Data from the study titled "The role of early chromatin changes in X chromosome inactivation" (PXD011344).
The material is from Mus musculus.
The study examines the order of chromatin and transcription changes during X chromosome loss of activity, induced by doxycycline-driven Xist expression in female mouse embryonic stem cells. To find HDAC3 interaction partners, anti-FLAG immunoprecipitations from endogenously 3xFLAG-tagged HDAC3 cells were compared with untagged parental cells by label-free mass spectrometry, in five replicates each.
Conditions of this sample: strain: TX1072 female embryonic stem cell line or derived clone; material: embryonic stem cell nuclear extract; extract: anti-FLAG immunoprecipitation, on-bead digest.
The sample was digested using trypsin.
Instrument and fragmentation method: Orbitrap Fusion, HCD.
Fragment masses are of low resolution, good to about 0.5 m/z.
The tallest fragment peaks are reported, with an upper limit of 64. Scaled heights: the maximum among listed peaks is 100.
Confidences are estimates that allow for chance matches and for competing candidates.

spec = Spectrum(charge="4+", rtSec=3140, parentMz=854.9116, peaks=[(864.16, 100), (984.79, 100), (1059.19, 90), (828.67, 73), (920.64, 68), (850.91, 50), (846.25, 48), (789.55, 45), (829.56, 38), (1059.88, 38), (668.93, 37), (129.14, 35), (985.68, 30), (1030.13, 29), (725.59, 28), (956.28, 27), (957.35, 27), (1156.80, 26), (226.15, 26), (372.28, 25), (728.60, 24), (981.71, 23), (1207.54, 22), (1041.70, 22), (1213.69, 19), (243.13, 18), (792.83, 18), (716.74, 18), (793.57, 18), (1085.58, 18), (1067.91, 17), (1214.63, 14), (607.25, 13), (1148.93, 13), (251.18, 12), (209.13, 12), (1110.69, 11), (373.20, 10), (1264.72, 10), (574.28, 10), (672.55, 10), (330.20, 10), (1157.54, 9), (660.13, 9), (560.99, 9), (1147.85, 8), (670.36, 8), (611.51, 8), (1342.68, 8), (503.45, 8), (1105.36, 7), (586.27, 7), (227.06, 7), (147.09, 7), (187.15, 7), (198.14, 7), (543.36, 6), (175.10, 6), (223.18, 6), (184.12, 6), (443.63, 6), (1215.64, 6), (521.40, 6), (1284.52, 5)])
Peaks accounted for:
- 864.16: y17 2+
- 984.79: y20 2+
- 1059.19: y31 3+
- 828.67: y16 2+
- 920.64: y18 2+
- 846.25: b16 2+
- 789.55: b15 2+
- 668.93: b12 2+
- 129.14: y1-H2O
- 1030.13: y30 3+
- 725.59: b13 2+
- 956.28: y19 2+
- 1156.80: y11
- 226.15: b2-NH3
- 372.28: y3
- 728.60: y14 2+
- 981.71: b19 2+
- 1213.69: y12
- 243.13: b2
- 1085.58: y10
- 1214.63: y12 iso1
- 251.18: y4 2+
- 574.28: b5
- 330.20: b3
- 1157.54: b23-H2O 2+
- 560.99: b10 2+
- 1342.68: y13
- 503.45: b9 2+
- 147.09: y1
- 543.36: y10 2+
Top hit: NKSEDSTKDDTDLGALAAEIEGAGAAKEQEPQK
Confidence in the match: almost certain, 99%
PTMs: none
Formula: C140H230N40O59
Calculated monoisotopic mass: 3415.6227 Da
Intensity explained: 66%
Bond coverage: 19 of 32
Protein: Eukaryotic translation initiation factor 5B (Eif5b, Q05D44)
Protein's organism: Mus musculus
Neutral mass: 3415.617 Da